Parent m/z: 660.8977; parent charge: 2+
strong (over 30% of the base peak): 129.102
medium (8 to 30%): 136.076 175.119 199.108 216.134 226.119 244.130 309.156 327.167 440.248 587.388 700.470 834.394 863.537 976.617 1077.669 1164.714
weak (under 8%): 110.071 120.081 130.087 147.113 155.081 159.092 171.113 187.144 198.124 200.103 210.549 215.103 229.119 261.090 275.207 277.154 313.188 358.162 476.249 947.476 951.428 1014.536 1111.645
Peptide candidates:
  (cam)-VSTLYIAQIKK (strong)
Chemical formula: C61H105N15O17; Precursor error: -0.3 ppm; Explained intensity: 70%; Backbone bonds with an ion: 8 of 10; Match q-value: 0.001
Peaks accounted for:
129.102,a1
130.087,y1-NH3
136.076,imm(Y)
147.113,y1
200.103,internal-AQ
216.134,a2
226.119,b2-H2O
244.130,b2
275.207,y2
277.154,internal-LY
313.188,internal-IAQ
327.167,b3-H2O
440.248,b4-H2O
476.249,internal-YIAQ
587.388,y5
700.470,y6
863.537,y7
976.617,y8
1077.669,y9
1164.714,y10

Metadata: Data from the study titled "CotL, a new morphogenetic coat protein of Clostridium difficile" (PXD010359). Sample origin: Clostridioides difficile 630. Experimental condition: strain: 630; material: spores; extract: total spore proteins, urea 8 M. Proteins were proteolysed with trypsin. For these measurements the instrument was Q Exactive HF and fragmentation was done by HCD.